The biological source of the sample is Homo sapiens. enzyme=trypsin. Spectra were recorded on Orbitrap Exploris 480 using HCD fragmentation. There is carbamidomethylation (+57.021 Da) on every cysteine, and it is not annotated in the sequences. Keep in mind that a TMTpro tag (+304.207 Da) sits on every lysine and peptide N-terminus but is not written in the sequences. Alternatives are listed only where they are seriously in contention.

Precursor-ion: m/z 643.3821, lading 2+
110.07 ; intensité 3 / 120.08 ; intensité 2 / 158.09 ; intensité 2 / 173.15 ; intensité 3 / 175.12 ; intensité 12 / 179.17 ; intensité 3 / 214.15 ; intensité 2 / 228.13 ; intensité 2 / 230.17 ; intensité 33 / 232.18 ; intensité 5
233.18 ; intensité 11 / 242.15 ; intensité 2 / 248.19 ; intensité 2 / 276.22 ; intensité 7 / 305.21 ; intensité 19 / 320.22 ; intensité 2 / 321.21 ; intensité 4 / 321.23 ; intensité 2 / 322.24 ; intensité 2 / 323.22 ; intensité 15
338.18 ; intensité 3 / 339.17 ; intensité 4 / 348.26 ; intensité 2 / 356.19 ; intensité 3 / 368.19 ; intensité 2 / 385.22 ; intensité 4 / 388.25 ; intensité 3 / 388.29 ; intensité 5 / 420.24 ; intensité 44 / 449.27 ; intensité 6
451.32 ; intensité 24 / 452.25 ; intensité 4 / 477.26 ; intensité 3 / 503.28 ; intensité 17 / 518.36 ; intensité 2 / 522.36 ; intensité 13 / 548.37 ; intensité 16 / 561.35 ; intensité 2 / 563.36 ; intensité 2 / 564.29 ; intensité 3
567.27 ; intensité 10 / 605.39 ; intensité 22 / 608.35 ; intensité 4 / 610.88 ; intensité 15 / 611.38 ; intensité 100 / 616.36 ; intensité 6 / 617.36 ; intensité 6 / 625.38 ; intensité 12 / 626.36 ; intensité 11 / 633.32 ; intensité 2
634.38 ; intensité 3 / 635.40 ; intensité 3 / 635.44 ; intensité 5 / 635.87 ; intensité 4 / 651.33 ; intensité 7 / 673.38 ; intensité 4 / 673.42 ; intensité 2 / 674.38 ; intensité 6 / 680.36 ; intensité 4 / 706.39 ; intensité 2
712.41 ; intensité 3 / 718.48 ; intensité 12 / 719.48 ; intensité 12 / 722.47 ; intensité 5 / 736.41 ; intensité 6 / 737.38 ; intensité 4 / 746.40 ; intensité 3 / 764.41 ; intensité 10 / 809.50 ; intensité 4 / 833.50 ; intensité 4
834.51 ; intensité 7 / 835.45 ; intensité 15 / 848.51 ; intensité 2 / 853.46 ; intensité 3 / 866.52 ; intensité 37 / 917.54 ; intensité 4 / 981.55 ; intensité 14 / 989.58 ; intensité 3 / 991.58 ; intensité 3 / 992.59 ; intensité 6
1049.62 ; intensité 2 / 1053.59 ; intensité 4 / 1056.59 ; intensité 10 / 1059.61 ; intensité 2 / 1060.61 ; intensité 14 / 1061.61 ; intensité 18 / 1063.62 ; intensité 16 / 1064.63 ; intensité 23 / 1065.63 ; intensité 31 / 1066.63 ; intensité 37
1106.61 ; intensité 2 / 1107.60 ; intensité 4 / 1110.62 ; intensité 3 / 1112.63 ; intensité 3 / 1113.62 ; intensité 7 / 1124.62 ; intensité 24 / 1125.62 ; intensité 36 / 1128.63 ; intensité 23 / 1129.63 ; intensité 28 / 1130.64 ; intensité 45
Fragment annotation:
y1 +K	451.32
y2 +A	522.36
y3 +L	635.44
y4 +S	722.47
y5 +S	809.50
y6 +G	866.52
b1 +D	420.24
b2 +G	477.26
b3 +S	564.29
b4 +S	651.33
b5 +L	764.41
b6 +A	835.45
y6-18	848.51
b4-18	633.32
b5-18	746.40
a2	449.27
a5	736.41
precursor-18^2	634.38
intact tag	305.21
Assignment: DGSSLAK (70%); alternatively other (30%)